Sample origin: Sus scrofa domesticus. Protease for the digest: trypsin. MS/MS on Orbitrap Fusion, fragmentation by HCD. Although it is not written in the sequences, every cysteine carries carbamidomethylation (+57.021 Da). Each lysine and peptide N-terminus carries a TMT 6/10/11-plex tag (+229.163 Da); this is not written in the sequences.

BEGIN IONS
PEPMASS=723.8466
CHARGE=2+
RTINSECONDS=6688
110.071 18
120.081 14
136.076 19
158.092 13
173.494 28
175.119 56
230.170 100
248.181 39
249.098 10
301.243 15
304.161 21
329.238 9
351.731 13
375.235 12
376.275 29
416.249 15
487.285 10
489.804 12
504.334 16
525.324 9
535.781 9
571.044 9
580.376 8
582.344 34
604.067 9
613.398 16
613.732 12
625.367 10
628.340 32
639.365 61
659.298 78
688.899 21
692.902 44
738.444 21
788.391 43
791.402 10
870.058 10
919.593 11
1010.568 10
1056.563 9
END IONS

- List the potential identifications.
    WAWDPEEER [0.99]

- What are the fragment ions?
  158.092 is y1-NH3, 175.119 is y1, 230.170 is intact tag, 304.161 is y2, 416.249 is b1, 487.285 is b2, 659.298 is y5, 788.391 is b4